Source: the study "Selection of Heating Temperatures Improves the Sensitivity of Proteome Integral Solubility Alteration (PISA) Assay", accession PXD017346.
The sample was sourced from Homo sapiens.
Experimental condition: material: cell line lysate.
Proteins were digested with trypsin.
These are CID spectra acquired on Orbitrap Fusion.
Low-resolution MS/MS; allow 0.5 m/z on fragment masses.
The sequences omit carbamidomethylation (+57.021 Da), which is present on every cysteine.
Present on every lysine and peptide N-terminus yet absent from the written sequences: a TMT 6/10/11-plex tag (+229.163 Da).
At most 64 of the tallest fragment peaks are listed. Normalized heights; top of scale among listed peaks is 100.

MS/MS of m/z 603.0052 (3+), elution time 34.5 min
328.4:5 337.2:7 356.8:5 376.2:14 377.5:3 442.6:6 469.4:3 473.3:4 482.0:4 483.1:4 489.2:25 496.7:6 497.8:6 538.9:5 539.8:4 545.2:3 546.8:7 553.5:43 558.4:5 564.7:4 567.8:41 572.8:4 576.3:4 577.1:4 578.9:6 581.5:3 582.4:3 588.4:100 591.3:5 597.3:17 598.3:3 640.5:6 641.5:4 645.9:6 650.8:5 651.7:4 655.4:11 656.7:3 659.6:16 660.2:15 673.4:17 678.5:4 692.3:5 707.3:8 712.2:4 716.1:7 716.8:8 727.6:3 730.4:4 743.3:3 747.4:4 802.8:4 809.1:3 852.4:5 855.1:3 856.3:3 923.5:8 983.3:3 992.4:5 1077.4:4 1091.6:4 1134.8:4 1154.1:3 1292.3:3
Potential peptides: {"YWLCAAT(-h2o)GPSIK": 0.90}
Modifications: dehydration on T7 | Chemical formula: C79[13C]8H133N17[15N]2O20S | Calculated mass: 1805.9904 Da | Mass error: +1.9 ppm | Intensity explained: 33% | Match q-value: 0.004 | Source protein: Small ribosomal subunit protein RACK1 (RACK1, P63244) | Taxon: Homo sapiens | Residues whose order the peaks leave open: Y1-L3, A6-T7
Peak labels:
328.4 5 ?
337.2 7 ?
356.8 5 ?
376.2 14 y1
377.5 3 ?
442.6 6 ?
469.4 3 ?
473.3 4 ?
482.0 4 ?
483.1 4 ?
489.2 25 y2
496.7 6 ?
497.8 6 ?
538.9 5 ?
539.8 4 ?
545.2 3 ?
546.8 7 ?
553.5 43 ?
558.4 5 ?
564.7 4 ?
567.8 41 b8^2+
572.8 4 ?
576.3 4 y3
577.1 4 ?
578.9 6 ?
581.5 3 ?
582.4 3 ?
588.4 100 ?
591.3 5 ?
597.3 17 precursor-H2O^3+
598.3 3 ?
640.5 6 ?
641.5 4 ?
645.9 6 ?
650.8 5 ?
651.7 4 ?
655.4 11 y4-H2O
656.7 3 ?
659.6 16 b10^2+
660.2 15 ?
673.4 17 y4
678.5 4 ?
692.3 5 b3
707.3 8 b11-H2O^2+
712.2 4 ?
716.1 7 ?
716.8 8 ?
727.6 3 ?
730.4 4 y5
743.3 3 ?
747.4 4 ?
802.8 4 ?
809.1 3 ?
852.4 5 b4
855.1 3 ?
856.3 3 ?
923.5 8 b5
983.3 3 ?
992.4 5 ?
1077.4 4 b7
1091.6 4 ?
1134.8 4 ?
1154.1 3 ?
1292.3 3 ?